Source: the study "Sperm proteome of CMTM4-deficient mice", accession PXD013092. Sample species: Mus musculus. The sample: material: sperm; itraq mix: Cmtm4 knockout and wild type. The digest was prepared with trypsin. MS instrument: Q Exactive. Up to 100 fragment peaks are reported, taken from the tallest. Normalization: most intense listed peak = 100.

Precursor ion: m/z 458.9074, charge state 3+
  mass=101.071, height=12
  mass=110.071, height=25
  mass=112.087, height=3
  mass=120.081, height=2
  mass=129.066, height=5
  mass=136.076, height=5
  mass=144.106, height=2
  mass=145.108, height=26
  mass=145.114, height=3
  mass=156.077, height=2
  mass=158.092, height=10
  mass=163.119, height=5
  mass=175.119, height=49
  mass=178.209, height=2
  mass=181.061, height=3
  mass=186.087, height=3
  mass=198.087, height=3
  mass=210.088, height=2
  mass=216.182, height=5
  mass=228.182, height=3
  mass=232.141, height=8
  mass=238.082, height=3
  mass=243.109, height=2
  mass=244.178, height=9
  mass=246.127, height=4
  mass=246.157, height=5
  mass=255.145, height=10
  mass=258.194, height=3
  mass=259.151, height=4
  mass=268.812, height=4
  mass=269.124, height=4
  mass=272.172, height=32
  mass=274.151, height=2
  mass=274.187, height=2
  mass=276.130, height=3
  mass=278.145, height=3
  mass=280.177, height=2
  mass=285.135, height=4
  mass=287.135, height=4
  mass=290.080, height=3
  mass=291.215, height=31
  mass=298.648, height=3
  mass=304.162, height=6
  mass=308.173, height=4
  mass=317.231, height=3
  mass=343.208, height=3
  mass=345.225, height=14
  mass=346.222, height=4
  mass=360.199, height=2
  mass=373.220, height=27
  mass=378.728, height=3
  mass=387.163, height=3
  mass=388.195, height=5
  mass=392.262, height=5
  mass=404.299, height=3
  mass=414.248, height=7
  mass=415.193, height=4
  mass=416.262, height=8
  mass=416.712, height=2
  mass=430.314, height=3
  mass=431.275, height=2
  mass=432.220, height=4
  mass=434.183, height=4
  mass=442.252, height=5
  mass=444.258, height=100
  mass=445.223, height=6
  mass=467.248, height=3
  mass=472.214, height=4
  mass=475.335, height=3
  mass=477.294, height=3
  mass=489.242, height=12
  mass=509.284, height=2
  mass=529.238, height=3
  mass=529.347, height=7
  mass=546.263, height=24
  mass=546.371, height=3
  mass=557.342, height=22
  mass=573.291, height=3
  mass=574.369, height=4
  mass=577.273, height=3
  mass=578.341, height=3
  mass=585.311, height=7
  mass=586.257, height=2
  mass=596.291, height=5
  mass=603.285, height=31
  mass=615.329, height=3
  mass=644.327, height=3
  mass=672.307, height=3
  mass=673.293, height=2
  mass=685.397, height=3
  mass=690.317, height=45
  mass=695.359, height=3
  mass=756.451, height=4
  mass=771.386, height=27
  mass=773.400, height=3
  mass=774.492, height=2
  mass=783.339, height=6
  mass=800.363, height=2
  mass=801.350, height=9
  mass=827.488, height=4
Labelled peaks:
175.119,y1 +R
304.162,y2 +E
432.220,y3 +Q
489.242,y4 +G
546.263,y5 +G
603.285,y6 +G
690.317,y7 +S
244.178,b1 +[+144.1021]-V
373.220,b2 +E
444.258,b3 +A
557.342,b4 +L
685.397,b5 +Q
158.092,y1-NH3
287.135,y2-NH3
415.193,y3-NH3
472.214,y4-NH3
529.238,y5-NH3
586.257,y6-NH3
672.307,y7-H2O
673.293,y7-NH3
800.363,y8-H2O
801.350,y8-NH3
216.182,a1
345.225,a2
416.262,a3
529.347,a4
186.087,internal GQ
243.109,internal GGQ
101.071,immonium Q
112.087,immonium R-NH3
145.108,tag ion
Suggested sequence: [+144.1021]-VEALQSGGGQER - 0.99
Modifications: an iTRAQ 4-plex tag on the N-terminus; Cleavages seen: 11 of 11; From protein: Cysteine desulfurase (Nfs1, Q9Z1J3); Organism: Mus musculus